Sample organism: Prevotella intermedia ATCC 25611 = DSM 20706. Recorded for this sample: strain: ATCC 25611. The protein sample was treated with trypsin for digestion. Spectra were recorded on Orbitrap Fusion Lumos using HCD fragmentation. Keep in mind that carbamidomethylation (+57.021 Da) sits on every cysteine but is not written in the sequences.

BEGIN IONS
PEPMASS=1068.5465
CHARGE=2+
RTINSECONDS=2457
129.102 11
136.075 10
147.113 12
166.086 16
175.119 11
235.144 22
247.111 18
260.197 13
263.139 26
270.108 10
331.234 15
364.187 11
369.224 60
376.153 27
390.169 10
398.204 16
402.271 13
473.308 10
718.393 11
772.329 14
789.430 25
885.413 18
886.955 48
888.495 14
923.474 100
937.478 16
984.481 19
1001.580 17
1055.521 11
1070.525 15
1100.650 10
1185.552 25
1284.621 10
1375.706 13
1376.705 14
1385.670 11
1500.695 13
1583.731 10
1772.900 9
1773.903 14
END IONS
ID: VYTPGDKCDVLVAMNAAALK
ID confidence: 99%
Modifications: only the fixed ones; Molecular formula: C93H154N24O29S2; Calculated mass: 2135.0755 Da; Intensity explained: 48%; Cleavages seen: 13 of 19; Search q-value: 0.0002; Order not fixed by the main ion series: V1-Y2, P4-K7, C8-D9, M14-N15
Ion assignments:
129.10: y(1)-18
136.08: Imm-Y
147.11: y(1)
235.14: a(2)
260.20: y(2)
263.14: b(2)
270.11: int. PGD
331.23: y(3)
364.19: b(3)
398.20: int. PGDK
402.27: y(4)
473.31: y(5)
718.39: y(7)
789.43: y(8)
886.96: y(17)(2+)
888.50: y(9)
937.48: y(18)(2+)
1001.58: y(10)
1100.65: y(11)
1375.71: y(13)
1376.71: y(13)+i
1772.90: y(17)
1773.90: y(17)+i